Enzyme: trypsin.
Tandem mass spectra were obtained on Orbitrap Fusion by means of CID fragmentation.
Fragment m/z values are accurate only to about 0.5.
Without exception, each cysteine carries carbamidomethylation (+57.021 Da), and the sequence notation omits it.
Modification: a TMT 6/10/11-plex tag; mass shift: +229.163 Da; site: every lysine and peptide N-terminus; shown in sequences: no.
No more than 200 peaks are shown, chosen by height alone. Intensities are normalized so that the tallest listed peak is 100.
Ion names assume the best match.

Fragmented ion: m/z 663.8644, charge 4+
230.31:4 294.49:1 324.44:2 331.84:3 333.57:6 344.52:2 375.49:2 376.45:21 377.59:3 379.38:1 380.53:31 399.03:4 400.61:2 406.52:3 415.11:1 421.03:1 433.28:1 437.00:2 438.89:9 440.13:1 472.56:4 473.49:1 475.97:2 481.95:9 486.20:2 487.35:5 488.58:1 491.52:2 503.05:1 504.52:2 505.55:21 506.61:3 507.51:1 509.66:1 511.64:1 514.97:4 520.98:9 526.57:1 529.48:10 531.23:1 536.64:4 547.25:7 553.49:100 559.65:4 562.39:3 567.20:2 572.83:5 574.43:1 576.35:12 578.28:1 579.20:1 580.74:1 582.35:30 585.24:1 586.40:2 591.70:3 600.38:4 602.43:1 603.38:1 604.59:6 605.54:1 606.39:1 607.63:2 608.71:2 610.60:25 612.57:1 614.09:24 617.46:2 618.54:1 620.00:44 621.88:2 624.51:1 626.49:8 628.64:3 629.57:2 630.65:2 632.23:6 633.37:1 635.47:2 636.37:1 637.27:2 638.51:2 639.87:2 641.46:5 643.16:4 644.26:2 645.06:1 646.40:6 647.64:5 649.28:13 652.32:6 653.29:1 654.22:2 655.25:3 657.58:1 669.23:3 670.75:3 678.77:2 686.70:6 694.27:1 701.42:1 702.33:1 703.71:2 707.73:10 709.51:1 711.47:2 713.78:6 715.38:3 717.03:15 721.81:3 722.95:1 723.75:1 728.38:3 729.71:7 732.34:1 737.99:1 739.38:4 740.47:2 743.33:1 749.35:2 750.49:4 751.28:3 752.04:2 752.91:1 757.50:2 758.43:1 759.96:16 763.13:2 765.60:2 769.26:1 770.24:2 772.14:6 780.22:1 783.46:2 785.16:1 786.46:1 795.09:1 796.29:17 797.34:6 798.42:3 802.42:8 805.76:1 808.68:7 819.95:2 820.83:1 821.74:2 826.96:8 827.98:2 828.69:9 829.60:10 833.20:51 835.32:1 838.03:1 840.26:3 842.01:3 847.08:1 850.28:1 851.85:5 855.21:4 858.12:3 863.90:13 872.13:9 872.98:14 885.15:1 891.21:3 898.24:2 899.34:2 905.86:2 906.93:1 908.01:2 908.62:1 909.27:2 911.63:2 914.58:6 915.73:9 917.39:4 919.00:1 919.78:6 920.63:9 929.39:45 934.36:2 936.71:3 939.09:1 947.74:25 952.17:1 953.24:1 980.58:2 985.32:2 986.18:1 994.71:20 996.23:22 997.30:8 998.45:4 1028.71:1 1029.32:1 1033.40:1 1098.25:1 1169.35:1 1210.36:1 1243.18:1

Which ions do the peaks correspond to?
y1 376.45 | y2 505.55 | y14^2 947.74 | b3^2 380.53 | b8^3 438.89 | b9^3 481.95 | b12^3 582.35 | b13^2 929.39 | b13^3 620.00 | b14^2 994.71 | b15^3 717.03 | y15-18^2 996.23 | b12-18^2 863.90 | a1 559.65 | b12^2 or b4 872.98 | y1 M+1 377.59 | y2 M+1 506.61

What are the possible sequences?
KGDIVARDEVDSLMCEK (prob. 0.99)

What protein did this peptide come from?
Serine/threonine-protein kinase N2 (PKN2, Q16513), residues 690 to 706.

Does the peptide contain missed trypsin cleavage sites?
2; cleavage was missed after K1 and R7.